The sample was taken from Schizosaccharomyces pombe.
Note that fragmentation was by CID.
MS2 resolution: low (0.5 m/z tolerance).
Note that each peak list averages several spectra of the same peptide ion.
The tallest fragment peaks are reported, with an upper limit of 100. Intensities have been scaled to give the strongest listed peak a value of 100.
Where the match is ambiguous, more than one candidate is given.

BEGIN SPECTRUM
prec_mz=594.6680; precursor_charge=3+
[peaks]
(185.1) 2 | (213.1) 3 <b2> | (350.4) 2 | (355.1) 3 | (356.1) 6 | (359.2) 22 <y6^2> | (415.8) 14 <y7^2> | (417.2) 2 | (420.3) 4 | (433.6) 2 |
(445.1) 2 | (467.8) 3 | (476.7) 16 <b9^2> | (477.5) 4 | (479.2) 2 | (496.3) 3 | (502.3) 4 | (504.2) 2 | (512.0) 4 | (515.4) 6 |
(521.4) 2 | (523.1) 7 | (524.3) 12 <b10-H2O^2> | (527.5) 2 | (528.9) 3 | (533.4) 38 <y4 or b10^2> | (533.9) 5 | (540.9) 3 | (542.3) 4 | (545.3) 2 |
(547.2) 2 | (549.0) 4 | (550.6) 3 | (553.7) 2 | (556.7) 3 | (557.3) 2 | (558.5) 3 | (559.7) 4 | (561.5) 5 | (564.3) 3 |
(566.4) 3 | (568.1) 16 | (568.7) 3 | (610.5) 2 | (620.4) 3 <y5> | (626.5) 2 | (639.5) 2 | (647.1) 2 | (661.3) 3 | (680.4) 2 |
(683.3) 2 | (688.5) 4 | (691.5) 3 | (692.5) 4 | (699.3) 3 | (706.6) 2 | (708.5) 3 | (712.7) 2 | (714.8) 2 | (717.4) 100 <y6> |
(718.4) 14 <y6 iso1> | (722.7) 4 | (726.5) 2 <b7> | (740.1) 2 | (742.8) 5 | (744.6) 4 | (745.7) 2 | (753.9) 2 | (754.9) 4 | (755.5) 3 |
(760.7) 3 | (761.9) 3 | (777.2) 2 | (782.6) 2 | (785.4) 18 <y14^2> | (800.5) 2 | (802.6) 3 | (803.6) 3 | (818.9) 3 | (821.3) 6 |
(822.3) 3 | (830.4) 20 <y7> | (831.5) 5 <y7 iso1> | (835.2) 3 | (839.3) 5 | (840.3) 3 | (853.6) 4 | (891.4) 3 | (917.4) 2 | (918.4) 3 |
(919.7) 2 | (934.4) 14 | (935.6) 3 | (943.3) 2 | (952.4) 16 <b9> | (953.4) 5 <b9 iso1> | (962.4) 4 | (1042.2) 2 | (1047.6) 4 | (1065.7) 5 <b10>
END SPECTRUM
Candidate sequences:
* VLSTPVELILPSEQEK (confidence 0.99)
Molecular formula: C80H136N18O27 | Intensity explained: 50% | Bond coverage: 5 of 15 | Protein: 3-keto-steroid reductase erg27 (erg27, O74732) | Location: 305-320 | Taxon: Schizosaccharomyces pombe | Stretches of unproven order: V1-L2, S3-E7, S12-K16